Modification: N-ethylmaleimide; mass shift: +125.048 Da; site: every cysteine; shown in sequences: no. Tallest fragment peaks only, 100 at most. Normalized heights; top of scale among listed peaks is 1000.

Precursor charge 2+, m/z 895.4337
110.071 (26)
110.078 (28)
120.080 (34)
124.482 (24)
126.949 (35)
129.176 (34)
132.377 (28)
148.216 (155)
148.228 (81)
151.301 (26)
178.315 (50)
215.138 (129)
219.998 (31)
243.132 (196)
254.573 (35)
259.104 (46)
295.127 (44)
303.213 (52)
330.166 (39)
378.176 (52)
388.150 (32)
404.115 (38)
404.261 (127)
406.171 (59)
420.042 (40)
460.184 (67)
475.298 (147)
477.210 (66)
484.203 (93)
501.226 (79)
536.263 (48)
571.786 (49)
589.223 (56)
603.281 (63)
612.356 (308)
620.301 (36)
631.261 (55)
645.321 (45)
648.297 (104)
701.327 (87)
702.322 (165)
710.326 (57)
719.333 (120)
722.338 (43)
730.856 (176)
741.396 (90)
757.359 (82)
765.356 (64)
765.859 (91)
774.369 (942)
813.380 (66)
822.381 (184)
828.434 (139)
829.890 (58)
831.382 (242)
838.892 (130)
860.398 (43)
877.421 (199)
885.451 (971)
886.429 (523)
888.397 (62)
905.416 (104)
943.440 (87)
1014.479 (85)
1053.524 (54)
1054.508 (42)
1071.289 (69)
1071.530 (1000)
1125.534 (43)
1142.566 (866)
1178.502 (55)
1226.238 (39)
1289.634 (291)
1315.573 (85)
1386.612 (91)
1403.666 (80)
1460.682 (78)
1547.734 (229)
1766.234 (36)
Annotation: y2 +RK (303.213), y3 +T (404.261), y4 +A (475.298), y5 +H (612.356), y6 +E (741.396), y7 +S (828.434), y8 +G (885.451), y9 +W (1071.530), y9(2+) (536.263), y10 +A (1142.566), y10(2+) (571.786), y11 +F (1289.634), y11(2+) (645.321), y12 +N (1403.666), y13 +G (1460.682), y13(2+) (730.856), y14 +S (1547.734), y14(2+) (774.369), y15(2+) +E (838.892), b2 +LE (243.132), b3 +S (330.166), b5 +GN (501.226), b6 +F (648.297), b7 +A (719.333), b8 +W (905.416), b11 +GSE (1178.502), b12 +H (1315.573), b13 +A (1386.612), b15(2+) +TR (822.381), y9-H2O (1053.524), y9-NH3 (1054.508), y10-NH3 (1125.534), y13-NH3(2+) (722.338), y14-H2O(2+) (765.356), y14-NH3(2+) (765.859), y15-H2O(2+) (829.890), b5-NH3 (484.203), b7-H2O (701.327), b8-NH3 (888.397), b15-H2O(2+) (813.380), a2 (215.138), a6 (620.301), a8 (877.421), parent-H2O(2+) (886.429), int SGN (259.104), int SGNF (406.171), int WGSE (460.184), H immonium (110.071), F immonium (120.080)
Peptide call: LESGNFAWGSEHATRK
Assignment confidence: 99%
Competing matches: -
Modifications: none | Monoisotopic mass: 1788.8543 Da | Bond coverage: 15 of 15 | Precursor neutral mass: 1788.853 Da

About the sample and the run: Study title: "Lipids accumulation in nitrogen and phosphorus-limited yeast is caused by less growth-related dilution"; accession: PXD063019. The study's record names Yarrowia lipolytica and Rhodotorula toruloides. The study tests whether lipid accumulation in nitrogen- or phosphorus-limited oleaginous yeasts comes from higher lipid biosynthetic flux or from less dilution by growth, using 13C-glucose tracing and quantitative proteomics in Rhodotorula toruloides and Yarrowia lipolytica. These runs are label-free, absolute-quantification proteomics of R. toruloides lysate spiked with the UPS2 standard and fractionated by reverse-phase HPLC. Recorded for this sample: strain: IFO0880; material: cells; method: label-free data-dependent acquisition, Orbitrap Fusion Lumos. The digesting enzyme was trypsin. Fragmentation technique: HCD.